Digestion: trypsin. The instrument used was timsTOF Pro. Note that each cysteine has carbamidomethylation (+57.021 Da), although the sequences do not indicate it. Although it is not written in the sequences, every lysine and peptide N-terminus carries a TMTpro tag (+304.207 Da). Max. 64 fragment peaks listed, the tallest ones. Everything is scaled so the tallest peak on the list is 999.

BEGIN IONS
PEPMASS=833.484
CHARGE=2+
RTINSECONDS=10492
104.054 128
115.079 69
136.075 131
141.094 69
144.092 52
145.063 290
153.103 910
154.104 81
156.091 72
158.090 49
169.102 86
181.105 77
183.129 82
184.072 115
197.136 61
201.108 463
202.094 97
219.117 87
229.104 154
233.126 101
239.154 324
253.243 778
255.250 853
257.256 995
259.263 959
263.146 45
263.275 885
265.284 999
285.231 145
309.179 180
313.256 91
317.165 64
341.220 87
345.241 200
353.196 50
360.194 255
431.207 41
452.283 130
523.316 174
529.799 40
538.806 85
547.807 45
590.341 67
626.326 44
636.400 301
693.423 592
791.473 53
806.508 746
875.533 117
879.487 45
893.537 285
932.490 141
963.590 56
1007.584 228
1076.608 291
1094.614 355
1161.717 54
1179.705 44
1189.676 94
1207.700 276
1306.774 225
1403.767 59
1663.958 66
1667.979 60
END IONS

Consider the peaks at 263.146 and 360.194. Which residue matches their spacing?
Taking the difference yields 97.048, in agreement with proline (P), residue mass 97.053.

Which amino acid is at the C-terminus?
Leucine or isoleucine, i.e. L/I.

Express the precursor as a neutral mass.
1664.953 Da, from (m/z − 1.00728) × 2.

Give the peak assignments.
b5	806.508
b4	693.423
b9	1094.614
b3	636.400
b9-H2O	1076.608
b6	893.537
b10	1207.700
y3	360.194
b8	1007.584
b11	1306.774
b2	523.316
b1	452.283
imm. M	104.054
b6-H2O	875.533
b10-H2O	1189.676
y2	263.146
a10	1179.705

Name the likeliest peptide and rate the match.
{"FALGLSGGSLVPML": 0.99}

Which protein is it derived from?
6-phosphogluconolactonase (Pgls, A0A3L7IEA9), residues 41 to 54.

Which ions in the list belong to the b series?
b1, b2, b3, b4, b5, b6, b8, b9, b10 and b11.